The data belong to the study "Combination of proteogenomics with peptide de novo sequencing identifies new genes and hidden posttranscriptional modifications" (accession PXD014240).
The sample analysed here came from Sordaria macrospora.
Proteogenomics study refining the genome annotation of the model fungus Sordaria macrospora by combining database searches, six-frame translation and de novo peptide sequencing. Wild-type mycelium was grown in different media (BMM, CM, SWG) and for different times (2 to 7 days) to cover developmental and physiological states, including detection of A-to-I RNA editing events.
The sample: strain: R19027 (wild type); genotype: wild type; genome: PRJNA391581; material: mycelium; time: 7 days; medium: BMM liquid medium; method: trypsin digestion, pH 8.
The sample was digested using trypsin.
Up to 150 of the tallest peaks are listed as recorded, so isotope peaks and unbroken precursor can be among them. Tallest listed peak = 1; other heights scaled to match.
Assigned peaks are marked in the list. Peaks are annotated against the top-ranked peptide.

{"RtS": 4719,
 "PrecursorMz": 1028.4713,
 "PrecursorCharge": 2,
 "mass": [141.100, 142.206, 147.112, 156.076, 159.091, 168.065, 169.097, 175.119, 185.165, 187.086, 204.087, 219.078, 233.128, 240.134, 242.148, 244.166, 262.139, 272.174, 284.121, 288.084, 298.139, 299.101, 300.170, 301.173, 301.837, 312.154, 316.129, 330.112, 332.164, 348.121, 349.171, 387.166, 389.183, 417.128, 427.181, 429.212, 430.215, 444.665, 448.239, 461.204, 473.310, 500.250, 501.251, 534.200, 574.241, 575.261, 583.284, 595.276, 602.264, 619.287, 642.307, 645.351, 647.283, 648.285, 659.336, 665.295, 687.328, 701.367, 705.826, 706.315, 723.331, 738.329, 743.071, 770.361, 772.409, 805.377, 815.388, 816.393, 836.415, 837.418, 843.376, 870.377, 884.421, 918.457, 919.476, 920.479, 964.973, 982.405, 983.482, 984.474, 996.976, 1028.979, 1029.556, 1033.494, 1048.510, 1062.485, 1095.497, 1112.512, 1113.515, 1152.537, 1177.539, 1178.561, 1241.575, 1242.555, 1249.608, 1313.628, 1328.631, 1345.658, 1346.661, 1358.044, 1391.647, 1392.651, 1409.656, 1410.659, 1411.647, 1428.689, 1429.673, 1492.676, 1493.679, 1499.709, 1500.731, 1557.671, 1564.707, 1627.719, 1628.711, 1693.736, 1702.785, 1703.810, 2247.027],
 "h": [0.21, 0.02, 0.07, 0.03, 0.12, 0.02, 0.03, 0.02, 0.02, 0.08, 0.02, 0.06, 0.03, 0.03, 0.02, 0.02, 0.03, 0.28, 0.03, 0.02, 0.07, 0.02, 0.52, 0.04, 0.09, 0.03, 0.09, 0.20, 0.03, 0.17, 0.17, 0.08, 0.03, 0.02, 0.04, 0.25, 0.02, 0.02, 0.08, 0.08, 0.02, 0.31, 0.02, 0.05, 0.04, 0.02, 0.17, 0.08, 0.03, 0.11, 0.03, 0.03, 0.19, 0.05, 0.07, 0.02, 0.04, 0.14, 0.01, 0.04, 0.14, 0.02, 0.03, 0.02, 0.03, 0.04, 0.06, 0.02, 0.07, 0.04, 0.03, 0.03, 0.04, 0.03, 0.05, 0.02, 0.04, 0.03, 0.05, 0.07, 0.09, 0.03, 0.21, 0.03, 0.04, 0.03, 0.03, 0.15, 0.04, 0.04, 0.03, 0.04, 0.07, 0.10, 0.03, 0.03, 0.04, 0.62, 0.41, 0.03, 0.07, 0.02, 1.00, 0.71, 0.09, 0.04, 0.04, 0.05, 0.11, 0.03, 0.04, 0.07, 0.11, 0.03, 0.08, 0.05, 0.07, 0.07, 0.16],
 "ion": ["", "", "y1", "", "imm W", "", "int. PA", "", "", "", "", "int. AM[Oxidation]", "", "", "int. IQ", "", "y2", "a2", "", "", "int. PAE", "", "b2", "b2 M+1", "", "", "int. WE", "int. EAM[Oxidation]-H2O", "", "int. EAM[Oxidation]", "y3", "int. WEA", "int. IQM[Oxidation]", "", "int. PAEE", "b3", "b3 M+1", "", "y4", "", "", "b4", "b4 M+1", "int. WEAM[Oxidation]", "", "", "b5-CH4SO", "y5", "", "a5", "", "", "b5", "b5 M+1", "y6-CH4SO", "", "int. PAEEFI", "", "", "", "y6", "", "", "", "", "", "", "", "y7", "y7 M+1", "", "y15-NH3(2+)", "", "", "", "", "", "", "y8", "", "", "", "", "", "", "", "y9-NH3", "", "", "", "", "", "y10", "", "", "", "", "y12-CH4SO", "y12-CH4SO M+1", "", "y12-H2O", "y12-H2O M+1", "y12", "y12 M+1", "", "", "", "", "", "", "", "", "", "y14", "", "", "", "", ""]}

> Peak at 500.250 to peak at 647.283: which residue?
The step is 147.033; methionine (M) with oxidation has residue mass 147.035 and matches it.

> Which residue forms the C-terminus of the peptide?
The residue is lysine (K).

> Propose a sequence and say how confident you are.
LWEAM[Oxidation]PAEEFIQM[Oxidation]VSDK, probability 0.99

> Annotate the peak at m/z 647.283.
m/z 647.283, ion b5, the first 5 residues (LWEAM), charge 1+.

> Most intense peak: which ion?
m/z 1409.656: y12, the last 12 residues (PAEEFIQMVSDK), charge 1+.

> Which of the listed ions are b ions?
b2, b3, b4 and b5.

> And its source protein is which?
Scytalone dehydratase-like domain-containing protein (SMACR_02101, A0A8S8ZLP5), residues 57 to 73 (shared; other genes: 2).